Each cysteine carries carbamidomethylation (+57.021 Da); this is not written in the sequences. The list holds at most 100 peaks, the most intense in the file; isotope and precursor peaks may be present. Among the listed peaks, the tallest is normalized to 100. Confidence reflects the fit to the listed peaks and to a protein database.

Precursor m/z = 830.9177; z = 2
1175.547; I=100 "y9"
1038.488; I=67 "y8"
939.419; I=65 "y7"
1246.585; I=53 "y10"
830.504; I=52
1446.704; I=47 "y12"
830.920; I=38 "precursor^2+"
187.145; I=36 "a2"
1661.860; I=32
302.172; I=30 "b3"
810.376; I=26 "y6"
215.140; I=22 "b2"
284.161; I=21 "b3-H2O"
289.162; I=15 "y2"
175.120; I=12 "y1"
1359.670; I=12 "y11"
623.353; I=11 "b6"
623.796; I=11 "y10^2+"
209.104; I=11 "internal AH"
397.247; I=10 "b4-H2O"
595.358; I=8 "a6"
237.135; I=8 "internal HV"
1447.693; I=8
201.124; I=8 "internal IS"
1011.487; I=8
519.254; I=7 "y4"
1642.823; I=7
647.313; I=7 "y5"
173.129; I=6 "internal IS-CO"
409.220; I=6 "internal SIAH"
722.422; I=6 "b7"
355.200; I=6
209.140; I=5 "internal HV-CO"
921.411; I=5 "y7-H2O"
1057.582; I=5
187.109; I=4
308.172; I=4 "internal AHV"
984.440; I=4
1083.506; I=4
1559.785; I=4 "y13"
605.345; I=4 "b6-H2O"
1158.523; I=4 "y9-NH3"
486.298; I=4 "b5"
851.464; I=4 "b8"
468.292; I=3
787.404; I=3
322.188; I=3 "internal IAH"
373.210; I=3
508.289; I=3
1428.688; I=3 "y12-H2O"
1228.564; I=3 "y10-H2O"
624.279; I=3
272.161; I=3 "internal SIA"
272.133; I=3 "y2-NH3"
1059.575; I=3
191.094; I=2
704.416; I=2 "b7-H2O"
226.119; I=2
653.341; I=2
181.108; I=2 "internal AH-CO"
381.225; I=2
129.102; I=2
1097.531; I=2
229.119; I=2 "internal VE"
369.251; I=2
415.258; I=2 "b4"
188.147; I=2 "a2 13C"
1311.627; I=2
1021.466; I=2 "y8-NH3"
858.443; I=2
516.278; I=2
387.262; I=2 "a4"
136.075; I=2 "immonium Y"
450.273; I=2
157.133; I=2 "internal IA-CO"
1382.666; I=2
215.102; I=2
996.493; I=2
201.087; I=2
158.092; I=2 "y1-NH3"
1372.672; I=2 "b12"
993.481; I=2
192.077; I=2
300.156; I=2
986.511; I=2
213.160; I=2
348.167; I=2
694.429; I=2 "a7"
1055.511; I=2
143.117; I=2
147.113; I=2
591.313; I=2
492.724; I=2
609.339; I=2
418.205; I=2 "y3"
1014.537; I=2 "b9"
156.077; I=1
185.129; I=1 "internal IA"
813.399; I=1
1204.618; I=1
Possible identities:
1. TISIAHVEYQTENR (high, 99%)
Mods: none | Molecular formula: C71H113N21O25 | Calculated monoisotopic mass: 1659.8216 Da | Matched intensity: 78% | Cleavages seen: 13 of 13 | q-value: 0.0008 | Source protein: Elongation factor Tu (tuf2, A0ABY3Z539) | Protein's organism: Streptomyces rimosus | Stretches of unproven order: none

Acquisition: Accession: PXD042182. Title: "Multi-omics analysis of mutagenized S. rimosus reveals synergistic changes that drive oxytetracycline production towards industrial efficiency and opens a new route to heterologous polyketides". Material from Streptomyces rimosus subsp. rimosus was analysed. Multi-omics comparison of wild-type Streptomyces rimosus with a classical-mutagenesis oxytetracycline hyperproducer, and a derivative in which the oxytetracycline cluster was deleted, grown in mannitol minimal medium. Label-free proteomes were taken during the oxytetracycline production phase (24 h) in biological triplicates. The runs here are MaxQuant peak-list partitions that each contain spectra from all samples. Recorded for this sample: material: cells. Digested with trypsin. Data were collected on Q Exactive HF. Peaks come from MaxQuant's processed lists, in which most multiply charged fragments are given as 1+.